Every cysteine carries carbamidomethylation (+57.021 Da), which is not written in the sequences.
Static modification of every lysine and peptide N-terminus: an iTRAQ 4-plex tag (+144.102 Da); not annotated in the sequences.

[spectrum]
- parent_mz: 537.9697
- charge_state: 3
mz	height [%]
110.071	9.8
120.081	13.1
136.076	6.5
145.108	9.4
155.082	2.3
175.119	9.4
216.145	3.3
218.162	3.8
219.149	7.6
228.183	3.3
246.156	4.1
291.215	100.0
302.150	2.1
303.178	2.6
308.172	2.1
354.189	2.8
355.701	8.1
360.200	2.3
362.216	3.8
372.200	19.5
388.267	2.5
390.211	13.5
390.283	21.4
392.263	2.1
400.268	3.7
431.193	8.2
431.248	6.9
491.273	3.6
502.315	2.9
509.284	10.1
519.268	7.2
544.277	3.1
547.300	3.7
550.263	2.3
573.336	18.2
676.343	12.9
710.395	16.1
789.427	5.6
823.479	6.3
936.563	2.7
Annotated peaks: y5 (573.336), y6 (710.395), imm(F) (120.081), b5 (676.343), imm(H) (110.071), y1 (175.119), cleaved tag (145.108), internal PGFE (431.193), y6^2 (355.701), y7 (823.479), b6 (789.427), b1 (246.156), a1 (218.162), b4 (547.300), internal PGFEI (544.277), y8 (936.563), internal IHG (308.172), internal PGF (302.150)
Sequence: TPGFEIIHGLLDR (high, 99%)
Elemental formula: C71[13C]3H118N19[15N]O20
Monoisotopic mass: 1610.8902 Da
Precursor mass error: -1.8 ppm
Matched intensity: 38%
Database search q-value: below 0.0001
Residues whose order the peaks leave open: P2-F4, G9-D12

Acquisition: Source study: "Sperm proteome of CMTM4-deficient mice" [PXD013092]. Sampled organism(s): Mus musculus. Conditions of this sample: material: sperm; itraq mix: Cmtm4 knockout and wild type. Digestion of the proteins employed trypsin. For these measurements the instrument was Q Exactive.